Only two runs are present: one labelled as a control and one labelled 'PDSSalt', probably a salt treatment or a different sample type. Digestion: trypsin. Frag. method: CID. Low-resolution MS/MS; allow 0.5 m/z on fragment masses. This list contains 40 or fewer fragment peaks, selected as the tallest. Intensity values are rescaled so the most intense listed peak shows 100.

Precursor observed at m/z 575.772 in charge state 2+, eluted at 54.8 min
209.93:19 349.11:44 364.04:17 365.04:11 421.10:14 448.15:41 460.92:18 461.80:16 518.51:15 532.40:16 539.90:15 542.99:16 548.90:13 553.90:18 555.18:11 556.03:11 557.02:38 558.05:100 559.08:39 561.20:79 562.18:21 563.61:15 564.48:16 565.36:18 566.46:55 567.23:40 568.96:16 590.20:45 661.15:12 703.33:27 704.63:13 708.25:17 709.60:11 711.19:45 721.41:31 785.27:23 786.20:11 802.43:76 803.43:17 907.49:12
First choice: ADANAFLVSDQ, probability 0.90
Mods: none
Formula: C49H75N13O19
Calculated mass: 1149.5302 Da
Intensity explained: 43%
Cleavages seen: 4 of 10
Measured neutral mass: 1149.529 Da
Assigned peaks:
mz,ion
349.11,y3
448.15,y4
561.20,y5
708.25,y6
590.20,b6
703.33,b7
802.43,b8
785.27,b8-NH3
566.46,precursor-H2O²⁺
562.18,y5 M+1
786.20,b8-NH3 M+1
803.43,b8 M+1